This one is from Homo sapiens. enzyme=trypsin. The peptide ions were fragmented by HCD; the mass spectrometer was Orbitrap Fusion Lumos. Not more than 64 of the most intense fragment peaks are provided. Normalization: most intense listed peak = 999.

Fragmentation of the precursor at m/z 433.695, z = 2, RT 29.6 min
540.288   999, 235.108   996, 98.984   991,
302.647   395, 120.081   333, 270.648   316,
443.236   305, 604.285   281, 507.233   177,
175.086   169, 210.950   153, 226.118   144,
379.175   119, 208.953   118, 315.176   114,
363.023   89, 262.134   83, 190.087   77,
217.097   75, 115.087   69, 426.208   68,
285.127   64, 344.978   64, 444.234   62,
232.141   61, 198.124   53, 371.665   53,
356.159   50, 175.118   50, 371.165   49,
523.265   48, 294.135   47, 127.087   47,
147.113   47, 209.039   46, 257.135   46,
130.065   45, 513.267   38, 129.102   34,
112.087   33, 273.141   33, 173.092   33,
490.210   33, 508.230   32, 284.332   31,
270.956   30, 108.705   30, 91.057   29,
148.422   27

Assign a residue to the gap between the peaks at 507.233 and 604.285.
The gap amounts to 97.052; the matching residue is proline (P) at residue mass 97.053.

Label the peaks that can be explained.
540.288 (y5-CH4SO) | 235.108 (a2) | 302.647 (y5++) | 120.081 (Imm-F) | 270.648 (y5-CH4SO++) | 443.236 (y4-CH4SO) | 604.285 (y5) | 507.233 (y4) | 379.175 (y3) | 315.176 (y3-CH4SO) | 232.141 (y2) | 175.118 (y1) | 294.135 (y5-NH3++) | 112.087 (Imm-R-NH3) | 490.210 (y4-NH3)

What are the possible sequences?
1. DFPQM[Oxidation]GR | confident, 99%